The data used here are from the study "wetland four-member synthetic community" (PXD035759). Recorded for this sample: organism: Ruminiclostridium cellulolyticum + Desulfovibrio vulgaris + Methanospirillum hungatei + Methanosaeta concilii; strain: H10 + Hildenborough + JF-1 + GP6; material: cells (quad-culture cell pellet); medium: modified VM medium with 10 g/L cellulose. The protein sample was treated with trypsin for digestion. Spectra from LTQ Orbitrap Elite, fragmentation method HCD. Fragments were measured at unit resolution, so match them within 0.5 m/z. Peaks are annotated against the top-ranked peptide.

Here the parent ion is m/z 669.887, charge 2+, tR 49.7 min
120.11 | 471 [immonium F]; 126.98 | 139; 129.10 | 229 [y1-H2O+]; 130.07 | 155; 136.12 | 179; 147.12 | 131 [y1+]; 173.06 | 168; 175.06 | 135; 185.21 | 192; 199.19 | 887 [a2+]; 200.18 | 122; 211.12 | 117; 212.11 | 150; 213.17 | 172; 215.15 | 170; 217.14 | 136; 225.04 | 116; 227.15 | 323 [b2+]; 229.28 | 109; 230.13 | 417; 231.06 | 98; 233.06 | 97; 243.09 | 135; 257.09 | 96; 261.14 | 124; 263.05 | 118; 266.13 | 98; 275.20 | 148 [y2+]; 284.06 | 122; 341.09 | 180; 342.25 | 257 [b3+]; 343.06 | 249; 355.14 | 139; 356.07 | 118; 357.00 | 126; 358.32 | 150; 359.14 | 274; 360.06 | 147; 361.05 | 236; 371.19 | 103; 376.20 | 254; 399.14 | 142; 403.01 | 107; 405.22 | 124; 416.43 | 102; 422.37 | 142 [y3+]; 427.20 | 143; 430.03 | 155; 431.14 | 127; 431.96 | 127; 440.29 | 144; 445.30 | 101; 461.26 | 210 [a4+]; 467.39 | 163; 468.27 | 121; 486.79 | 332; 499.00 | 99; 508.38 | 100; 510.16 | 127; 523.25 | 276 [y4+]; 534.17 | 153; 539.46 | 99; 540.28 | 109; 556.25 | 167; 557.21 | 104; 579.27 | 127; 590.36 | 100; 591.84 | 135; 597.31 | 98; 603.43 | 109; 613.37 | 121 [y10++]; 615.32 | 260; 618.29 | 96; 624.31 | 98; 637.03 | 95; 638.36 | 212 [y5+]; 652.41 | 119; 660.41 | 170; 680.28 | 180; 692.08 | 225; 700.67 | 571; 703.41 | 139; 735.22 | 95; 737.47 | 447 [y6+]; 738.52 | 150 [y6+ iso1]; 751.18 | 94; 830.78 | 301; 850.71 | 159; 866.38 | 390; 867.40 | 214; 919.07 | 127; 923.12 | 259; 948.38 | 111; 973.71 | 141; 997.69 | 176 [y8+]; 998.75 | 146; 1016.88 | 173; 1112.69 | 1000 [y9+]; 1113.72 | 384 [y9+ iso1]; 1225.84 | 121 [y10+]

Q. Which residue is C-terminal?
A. Lysine (K).

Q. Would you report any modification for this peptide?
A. Modifications to report: none.

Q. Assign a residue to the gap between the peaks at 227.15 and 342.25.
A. The peaks are 115.10 apart, matching aspartate (D) with residue mass 115.03.

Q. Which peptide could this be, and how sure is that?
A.
  IIDFLVDTFKK (prob. 0.99)